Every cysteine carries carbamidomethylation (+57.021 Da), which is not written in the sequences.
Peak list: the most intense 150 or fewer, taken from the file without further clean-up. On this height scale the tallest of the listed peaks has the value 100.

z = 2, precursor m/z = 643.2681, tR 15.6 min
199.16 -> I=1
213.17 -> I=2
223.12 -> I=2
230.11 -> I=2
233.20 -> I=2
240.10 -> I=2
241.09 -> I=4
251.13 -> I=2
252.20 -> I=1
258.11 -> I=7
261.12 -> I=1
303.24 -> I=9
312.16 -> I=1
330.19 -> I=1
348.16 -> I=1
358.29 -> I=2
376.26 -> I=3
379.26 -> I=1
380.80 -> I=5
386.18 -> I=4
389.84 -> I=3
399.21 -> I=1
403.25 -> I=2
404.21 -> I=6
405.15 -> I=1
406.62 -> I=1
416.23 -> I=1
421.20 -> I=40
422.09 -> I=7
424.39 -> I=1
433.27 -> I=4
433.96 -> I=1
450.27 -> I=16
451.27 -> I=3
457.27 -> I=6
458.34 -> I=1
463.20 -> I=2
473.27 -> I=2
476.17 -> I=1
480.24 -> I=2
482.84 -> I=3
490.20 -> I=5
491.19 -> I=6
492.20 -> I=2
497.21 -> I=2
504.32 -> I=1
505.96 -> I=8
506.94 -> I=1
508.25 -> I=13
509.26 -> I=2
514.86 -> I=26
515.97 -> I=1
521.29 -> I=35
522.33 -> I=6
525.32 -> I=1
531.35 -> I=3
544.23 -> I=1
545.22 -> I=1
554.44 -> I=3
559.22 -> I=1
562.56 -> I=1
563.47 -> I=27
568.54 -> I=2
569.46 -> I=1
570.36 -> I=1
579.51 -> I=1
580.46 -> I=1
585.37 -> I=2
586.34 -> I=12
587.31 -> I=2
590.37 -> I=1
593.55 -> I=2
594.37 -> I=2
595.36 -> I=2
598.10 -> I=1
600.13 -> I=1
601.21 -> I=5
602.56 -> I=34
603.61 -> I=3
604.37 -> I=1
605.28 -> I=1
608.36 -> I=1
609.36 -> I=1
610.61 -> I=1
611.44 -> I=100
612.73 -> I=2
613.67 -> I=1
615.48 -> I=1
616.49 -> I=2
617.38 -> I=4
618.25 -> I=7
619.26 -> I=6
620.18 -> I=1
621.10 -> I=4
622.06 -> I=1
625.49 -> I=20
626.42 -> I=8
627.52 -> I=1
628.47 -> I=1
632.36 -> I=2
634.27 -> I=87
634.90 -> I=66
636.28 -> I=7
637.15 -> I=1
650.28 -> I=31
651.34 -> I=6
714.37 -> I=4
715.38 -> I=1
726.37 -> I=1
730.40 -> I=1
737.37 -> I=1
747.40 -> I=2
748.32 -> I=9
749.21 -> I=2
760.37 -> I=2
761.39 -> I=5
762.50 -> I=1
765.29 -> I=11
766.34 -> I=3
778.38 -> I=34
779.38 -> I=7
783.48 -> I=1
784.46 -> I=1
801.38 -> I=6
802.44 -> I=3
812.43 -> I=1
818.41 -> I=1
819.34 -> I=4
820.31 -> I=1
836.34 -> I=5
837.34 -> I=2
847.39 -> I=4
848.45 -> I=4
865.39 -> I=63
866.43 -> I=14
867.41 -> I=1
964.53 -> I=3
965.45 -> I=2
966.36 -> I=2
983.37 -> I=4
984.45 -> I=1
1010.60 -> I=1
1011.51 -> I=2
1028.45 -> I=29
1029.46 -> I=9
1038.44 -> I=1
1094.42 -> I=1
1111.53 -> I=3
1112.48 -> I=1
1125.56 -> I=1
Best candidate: CPYSQEAM[Oxidation]QR (prob. 99%)
Mods: oxidation on M8
Chemical formula: C51H80N16O19S2
Theoretical neutral mass: 1284.5227 Da
Mass error: -0.8 ppm
Matched intensity: 57%
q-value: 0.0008
Measured neutral mass: 1284.522 Da
Assigned peaks: [(303.24, "y2"), (450.27, "y3"), (521.29, "y4"), (650.28, "y5"), (778.38, "y6"), (865.39, "y7"), (1028.45, "y8"), (514.86, "y8²⁺"), (563.47, "y9²⁺"), (258.11, "b2"), (421.20, "b3"), (508.25, "b4"), (636.28, "b5"), (765.29, "b6"), (836.34, "b7"), (983.37, "b8"), (1111.53, "b9"), (632.36, "y5-H2O"), (760.37, "y6-H2O"), (761.39, "y6-NH3"), (847.39, "y7-H2O"), (848.45, "y7-NH3"), (505.96, "y8-H2O²⁺"), (490.20, "b4-H2O"), (618.25, "b5-H2O"), (747.40, "b6-H2O"), (748.32, "b6-NH3"), (819.34, "b7-NH3"), (966.36, "b8-NH3"), (634.27, "p-H2O²⁺"), (422.09, "b3 iso1"), (451.27, "y3 iso1"), (509.26, "b4 iso1"), (522.33, "y4 iso1"), (637.15, "b5 iso1"), (651.34, "y5 iso1"), (749.21, "b6-NH3 iso1"), (762.50, "y6-NH3 iso1"), (766.34, "b6 iso1"), (779.38, "y6 iso1"), (820.31, "b7-NH3 iso1"), (837.34, "b7 iso1"), (866.43, "y7 iso1"), (984.45, "b8 iso1"), (1029.46, "y8 iso1"), (1112.48, "b9 iso1")]

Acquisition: Sample conditions: run type: standard; material: synthetic tryptic peptide pool. Fragmentation: CID; instrument: Orbitrap Fusion ETD. Low-resolution MS/MS; allow 0.5 m/z on fragment masses. The sample consists of synthetic peptides.